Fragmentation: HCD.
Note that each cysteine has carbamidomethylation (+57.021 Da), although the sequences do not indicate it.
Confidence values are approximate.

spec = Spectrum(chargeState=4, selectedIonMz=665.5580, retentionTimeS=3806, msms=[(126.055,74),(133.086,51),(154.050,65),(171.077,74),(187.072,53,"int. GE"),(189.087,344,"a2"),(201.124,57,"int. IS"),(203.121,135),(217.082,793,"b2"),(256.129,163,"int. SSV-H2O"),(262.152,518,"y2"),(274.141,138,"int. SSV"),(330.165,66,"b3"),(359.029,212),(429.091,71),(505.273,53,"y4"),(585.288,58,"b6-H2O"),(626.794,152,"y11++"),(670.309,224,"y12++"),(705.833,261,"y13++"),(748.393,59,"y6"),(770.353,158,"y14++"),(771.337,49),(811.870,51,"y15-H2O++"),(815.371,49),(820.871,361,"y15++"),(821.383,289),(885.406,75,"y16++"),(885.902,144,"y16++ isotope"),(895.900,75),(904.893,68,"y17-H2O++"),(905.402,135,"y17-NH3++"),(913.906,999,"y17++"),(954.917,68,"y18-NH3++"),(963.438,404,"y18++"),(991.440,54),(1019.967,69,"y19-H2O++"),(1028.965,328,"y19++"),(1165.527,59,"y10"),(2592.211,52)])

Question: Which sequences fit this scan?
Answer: {"SEISSVMVGETEASSSSQDKDKDSR": "99%"}

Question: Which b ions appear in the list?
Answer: b2 and b3.

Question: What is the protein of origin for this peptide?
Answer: Serine/threonine-protein phosphatase 4 regulatory subunit 2 (PPP4R2, Q9NY27), residues 266 to 290.

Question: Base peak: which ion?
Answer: m/z 913.906 is due to y17++, that is, the last 17 residues (GETEASSSSQDKDKDSR), charge 2+.

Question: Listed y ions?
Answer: y2, y4, y6, y10, y11, y12, y13, y14, y15, y16, y17, y18 and y19.